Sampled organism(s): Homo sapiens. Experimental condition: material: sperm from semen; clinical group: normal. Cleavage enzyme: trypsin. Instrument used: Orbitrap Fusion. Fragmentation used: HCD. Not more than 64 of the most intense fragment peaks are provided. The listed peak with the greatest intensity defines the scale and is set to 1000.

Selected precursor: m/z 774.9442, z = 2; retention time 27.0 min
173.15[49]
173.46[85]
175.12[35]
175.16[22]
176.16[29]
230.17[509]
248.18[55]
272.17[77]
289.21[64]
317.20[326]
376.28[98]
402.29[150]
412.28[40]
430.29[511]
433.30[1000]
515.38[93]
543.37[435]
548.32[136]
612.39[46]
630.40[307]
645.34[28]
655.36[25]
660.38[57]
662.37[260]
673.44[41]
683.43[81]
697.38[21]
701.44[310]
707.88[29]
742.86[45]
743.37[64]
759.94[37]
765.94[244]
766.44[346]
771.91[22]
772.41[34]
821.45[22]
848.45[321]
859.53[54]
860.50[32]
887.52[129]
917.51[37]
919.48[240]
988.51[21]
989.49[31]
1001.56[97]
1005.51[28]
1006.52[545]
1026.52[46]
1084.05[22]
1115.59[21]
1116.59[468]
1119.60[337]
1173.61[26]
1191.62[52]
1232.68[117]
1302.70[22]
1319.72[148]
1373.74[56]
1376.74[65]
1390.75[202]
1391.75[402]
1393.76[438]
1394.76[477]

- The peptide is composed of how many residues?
  Number of residues: 10.

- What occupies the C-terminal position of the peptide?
  Lysine, K.

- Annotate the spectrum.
  - tag ion, 230.17
- a1, 289.21
- b1, 317.20
- y1, 376.28
- a2, 402.29
- b2-H2O, 412.28
- b2, 430.29
- y2, 433.30
- a3, 515.38
- b3, 543.37
- y3, 548.32
- b4-H2O, 612.39
- b4, 630.40
- y4-NH3, 645.34
- y4, 662.37
- a5, 673.44
- b5-H2O, 683.43
- b5, 701.44
- p-H2O(2+), 765.94
- p-NH3(2+), 766.44
- y5, 848.45
- a6, 859.53
- b6, 887.52
- y6, 919.48
- y7-H2O, 988.51
- y7-NH3, 989.49
- b7, 1001.56
- y7, 1006.52
- b8, 1116.59
- y8, 1119.60
- b9, 1173.61
- y9, 1232.68

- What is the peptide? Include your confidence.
  [TMT6plex]-SIISAWNDGK[TMT6plex] 99%

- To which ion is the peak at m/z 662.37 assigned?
  The peak at m/z 662.37 is y4: the last 4 residues (NDGK), charge 1+.